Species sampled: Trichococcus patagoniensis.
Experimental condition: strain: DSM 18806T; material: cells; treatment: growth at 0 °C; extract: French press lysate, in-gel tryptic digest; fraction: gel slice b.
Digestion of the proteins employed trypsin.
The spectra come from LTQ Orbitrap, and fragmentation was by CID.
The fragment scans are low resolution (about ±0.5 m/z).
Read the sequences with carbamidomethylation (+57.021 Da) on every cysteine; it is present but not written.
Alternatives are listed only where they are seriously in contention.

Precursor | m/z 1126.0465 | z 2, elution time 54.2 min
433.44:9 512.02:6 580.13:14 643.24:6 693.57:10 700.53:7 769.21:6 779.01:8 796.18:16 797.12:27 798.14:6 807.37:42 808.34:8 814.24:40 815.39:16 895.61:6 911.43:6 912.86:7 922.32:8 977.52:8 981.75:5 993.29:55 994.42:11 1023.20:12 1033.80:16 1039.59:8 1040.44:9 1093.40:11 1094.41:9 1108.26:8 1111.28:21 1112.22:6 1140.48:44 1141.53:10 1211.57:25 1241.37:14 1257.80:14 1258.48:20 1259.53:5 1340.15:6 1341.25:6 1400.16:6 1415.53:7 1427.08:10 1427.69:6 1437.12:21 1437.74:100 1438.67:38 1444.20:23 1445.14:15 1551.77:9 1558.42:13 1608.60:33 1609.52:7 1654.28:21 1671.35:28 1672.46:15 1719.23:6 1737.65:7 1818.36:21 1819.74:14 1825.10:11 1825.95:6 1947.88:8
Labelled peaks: y4 at 580.13; y6 at 807.37; y7 at 993.29; y8 at 1140.48; y9 at 1211.57; y11 at 1437.74; y12 at 1551.77; y13 at 1608.60; y14 at 1737.65; y15^2+ at 912.86; y16^2+ at 977.52; y17^2+ at 1033.80; b6 at 643.24; b8 at 814.24; b9 at 911.43; b10 at 1040.44; b11 at 1111.28; b12 at 1258.48; b14 at 1558.42; b17 at 1947.88; b8-18 at 796.18; b8-17 at 797.12; b10-17 at 1023.20; b11-18 at 1093.40; b12-17 at 1241.37; b13-17 at 1427.69; b8-17 13C at 798.14; y6 13C at 808.34; b8 13C at 815.39; y7 13C at 994.42; b11 13C at 1112.22; y8 13C at 1141.53; b12 13C at 1259.53; y11 13C at 1438.67; y13 13C at 1609.52
Peptide call: IALESEGNPEAFWNIFEER [0.99]
Precursor mass error: +8.5 ppm; Intensity explained: 68%; Protein: Ribonucleoside-triphosphate reductase class III catalytic subunit (C8U37_11194, A0A2T5IJN1); Protein positions: 443-461; Observed mass: 2250.078 Da; Residues the ladder does not order: I1-A2, F16-E17, E18-R19